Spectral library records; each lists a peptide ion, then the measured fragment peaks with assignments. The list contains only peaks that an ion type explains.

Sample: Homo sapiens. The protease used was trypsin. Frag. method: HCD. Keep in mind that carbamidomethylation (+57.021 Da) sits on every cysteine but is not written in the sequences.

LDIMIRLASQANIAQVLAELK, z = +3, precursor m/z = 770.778
101.070	136	imm Q
102.054	111	imm E
147.112	130	y1
201.123	209	a2
229.118	229	b2
260.198	105	y2
299.171	168	internal ANI
342.198	177	b3
460.282	198	y4
573.367	225	y5
672.440	263	y6
800.500	333	y7
869.493	121	b16^2
871.525	999	y8
1141.667	201	b10
1326.735	493	b12
Match probability: 99%

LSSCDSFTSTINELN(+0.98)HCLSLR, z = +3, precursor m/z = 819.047
102.055	99	imm E
110.072	197	imm H
120.081	999	imm F
133.042	199	imm C(cam)
173.129	513	a2
175.119	327	y1
183.112	243	b2-18
201.123	311	b2
270.143	183	b3-18
363.095	210	internal SCD
375.233	279	y3
393.210	141	y6^2
488.317	80	y4
648.343	177	y5
779.381	244	y13^2
785.405	614	y6
829.904	172	y14^2
883.392	166	y7-17
900.431	396	y7
1013.513	328	y8
1142.552	191	y9
1256.612	445	y10
Match probability: 99%